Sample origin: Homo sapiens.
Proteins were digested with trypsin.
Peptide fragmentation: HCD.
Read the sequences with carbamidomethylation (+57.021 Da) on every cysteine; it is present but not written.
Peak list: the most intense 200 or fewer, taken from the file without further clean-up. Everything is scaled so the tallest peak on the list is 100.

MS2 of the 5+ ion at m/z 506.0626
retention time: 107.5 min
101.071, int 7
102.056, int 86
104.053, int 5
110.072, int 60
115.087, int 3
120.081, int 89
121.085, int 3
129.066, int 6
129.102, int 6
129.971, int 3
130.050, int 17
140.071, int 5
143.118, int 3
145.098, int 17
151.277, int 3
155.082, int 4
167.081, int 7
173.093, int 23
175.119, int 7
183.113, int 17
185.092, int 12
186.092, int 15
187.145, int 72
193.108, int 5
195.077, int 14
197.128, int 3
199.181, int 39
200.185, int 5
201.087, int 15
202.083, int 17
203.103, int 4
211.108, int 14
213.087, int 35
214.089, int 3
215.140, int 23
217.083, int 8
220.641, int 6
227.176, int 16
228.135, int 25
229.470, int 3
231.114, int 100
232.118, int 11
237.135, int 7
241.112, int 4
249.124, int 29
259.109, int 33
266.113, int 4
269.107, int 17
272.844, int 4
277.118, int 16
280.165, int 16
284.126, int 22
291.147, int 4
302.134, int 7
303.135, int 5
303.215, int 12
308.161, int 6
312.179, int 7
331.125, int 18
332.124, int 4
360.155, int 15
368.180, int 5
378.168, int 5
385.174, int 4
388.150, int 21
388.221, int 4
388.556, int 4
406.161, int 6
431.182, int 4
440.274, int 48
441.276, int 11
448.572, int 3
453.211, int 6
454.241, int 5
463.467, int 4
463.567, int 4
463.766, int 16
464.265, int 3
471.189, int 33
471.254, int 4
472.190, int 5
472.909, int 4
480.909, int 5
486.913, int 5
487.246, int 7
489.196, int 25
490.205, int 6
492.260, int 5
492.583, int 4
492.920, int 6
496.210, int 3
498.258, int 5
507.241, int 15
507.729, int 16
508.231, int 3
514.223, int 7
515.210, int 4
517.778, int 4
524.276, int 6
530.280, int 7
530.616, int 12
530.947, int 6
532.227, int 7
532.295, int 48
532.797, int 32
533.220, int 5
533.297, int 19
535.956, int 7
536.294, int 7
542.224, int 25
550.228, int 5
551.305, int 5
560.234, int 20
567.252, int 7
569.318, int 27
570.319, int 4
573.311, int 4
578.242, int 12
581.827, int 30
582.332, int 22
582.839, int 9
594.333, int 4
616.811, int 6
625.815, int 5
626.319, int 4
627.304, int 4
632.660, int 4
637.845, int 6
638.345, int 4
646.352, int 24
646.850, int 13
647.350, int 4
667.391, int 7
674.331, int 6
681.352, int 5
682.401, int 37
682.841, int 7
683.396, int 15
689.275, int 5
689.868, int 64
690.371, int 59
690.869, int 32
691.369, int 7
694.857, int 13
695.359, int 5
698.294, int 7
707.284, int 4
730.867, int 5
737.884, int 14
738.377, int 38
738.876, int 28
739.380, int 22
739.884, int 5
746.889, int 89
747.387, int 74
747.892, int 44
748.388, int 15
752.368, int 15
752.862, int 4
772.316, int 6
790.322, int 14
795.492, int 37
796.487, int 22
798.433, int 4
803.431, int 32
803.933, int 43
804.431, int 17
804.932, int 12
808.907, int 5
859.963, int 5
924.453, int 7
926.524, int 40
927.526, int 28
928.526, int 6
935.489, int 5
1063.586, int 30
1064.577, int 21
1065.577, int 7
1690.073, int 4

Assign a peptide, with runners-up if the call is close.
EFETAETLLNSEVHMLLEHRK
Confidence in the match: confident, 99%

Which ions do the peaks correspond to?
| m/z | ion |
|---|---|
| 120.08 | immonium F |
| 746.89 | y12^2 |
| 102.06 | a1 |
| 747.39 | y12^2 isotope |
| 187.15 | TL-CO internal |
| 689.87 | y11^2 |
| 110.07 | immonium H |
| 690.37 | y11^2 isotope |
| 532.30 | y8^2 |
| 440.27 | y3 |
| 747.89 | y12^2 2nd isotope |
| 803.93 | y13^2 isotope |
| 926.52 | y7 |
| 199.18 | LL-CO internal |
| 738.38 | y12-NH3^2 |
| 682.40 | y5 |
| 795.49 | y6 |
| 259.11 | b2-H2O |
| 803.43 | y13^2 |
| 532.80 | y8^2 isotope |
| 690.87 | y11^2 2nd isotope |
| 581.83 | y9^2 |
| 1063.59 | y8 |
| 249.12 | a2 |
| 927.53 | y7 isotope |
| 738.88 | y12-NH3^2 isotope |
| 569.32 | y4 |
| 489.20 | b4-H2O |
| 228.14 | y5^3 |
| 646.35 | y10^2 |
| 215.14 | TL internal |
| 173.09 | TA internal |
| 582.33 | y9^2 isotope |
| 284.13 | ETA-H2O internal |
| 739.38 | y12-NH3^2 2nd isotope |
| 388.15 | b3-H2O |
| 560.23 | b5-H2O |
| 533.30 | y8^2 2nd isotope |
| 331.13 | NSE internal |
| 145.10 | TA-CO internal |
| 804.43 | y13^2 2nd isotope |
| 202.08 | NS internal |
| 269.11 | HM internal |
| 463.77 | y7^2 |
| 277.12 | b2 |
| 227.18 | LL internal |
| 201.09 | AE internal |
| 748.39 | y12^2 3rd isotope |
| 790.32 | b7-H2O |
| 737.88 | y12-H2O^2 |
| 646.85 | y10^2 isotope |
| 303.22 | y2 |
| 804.93 | y13^2 3rd isotope |
| 578.24 | b5 |
| 441.28 | y3 isotope |
| 582.84 | y9^2 2nd isotope |
| 217.08 | SE internal |
| 237.14 | VH internal |
| 302.13 | ETA internal |
| 536.29 | LEHR internal |
| 535.96 | y13^3 |
| 691.37 | y11^2 3rd isotope |
| 453.21 | SEVH internal |
| 129.10 | y1-H2O |
| 637.85 | y10-NH3^2 |
| 490.21 | b4-H2O isotope |
| 928.53 | y7 2nd isotope |
| 220.64 | y3^2 |
| 406.16 | b3 |
| 681.35 | y11-NH3^2 |
| 689.28 | b6-H2O |
| 551.31 | y4-H2O |
| 200.19 | LL-CO internal isotope |
| 859.96 | y14^2 |
| 498.26 | y12^3 |
| 104.05 | immonium M |
| 378.17 | a3 |
| 739.88 | y12-NH3^2 3rd isotope |
| 570.32 | y4 isotope |
| 241.11 | HM-CO internal |
| 638.35 | y10-NH3^2 isotope |
| 647.35 | y10^2 2nd isotope |
| 155.08 | TA-H2O internal |
| 388.56 | y9^3 isotope |
| 573.31 | y9-NH3^2 |
| 707.28 | b6 |
| 388.22 | y9^3 |
| 121.09 | immonium F isotope |
| 464.27 | y7^2 isotope |
| 197.13 | TL-H2O internal |

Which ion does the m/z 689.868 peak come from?
At m/z 689.868: y11^2, corresponding to the last 11 residues (SEVHMLLEHRK), charge 2+.

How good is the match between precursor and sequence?
Calculation gives m/z 506.0590, hence an error of +7.2 ppm.